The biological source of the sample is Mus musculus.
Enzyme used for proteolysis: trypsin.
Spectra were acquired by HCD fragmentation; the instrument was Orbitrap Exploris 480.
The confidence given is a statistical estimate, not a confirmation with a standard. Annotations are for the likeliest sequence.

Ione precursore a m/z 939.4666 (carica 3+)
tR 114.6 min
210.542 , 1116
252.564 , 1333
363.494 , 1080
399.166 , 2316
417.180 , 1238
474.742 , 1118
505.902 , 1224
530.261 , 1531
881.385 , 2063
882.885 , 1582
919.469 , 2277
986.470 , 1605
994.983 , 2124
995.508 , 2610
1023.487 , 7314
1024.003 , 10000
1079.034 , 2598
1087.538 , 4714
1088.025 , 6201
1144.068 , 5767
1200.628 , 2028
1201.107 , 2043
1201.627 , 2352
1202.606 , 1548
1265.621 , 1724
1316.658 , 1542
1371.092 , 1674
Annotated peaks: 399.17 (b3-H2O), 417.18 (b3), 530.26 (b4), 919.47 (y7), 986.47 (y17-NH3²⁺), 994.98 (y17²⁺), 1023.49 (y18²⁺), 1079.03 (y19-NH3²⁺), 1087.54 (y19²⁺), 1144.07 (y20²⁺), 1200.63 (y21²⁺)
Best match: WTELLQGPSAATREEIDWTTNELR
ID confidence: 0.90
Mods: none | Elemental formula: C123H190N34O42 | Calculated mass: 2815.3777 Da | Precursor mass error: +0.1 ppm | Intensity explained: 46% | Bond coverage: 6 of 23 | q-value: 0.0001 | Source protein: Syntaxin-6 (Stx6, Q9JKK1) | Residues the ladder does not order: W1-E3, P8-D17, W18-R24